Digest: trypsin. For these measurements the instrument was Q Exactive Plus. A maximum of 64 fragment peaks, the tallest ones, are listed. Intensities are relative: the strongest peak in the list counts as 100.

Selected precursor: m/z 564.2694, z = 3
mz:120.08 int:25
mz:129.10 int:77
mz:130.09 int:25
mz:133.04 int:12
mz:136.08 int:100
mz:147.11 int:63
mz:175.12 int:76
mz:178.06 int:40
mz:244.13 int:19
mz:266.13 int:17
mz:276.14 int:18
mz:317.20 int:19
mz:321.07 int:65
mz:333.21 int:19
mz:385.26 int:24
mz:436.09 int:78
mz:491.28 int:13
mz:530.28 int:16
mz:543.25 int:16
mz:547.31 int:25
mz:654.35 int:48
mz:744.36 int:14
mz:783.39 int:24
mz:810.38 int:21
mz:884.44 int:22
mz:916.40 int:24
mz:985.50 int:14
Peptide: NKANDYTTEYSASVK [secure]
Modified residues: none | Molecular formula: C72H111N19O28 | Share of listed intensity explained: 46% | Backbone bonds with an ion: 8 of 14 | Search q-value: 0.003
Fragment matches: 147.11 is y1+; 333.21 is y3+; 491.28 is y5+; 654.35 is y6+; 783.39 is y7+; 884.44 is y8+; 985.50 is y9+; 543.25 is b5+; 129.10 is y1-H2O+; 130.09 is y1-NH3+; 136.08 is Imm-Y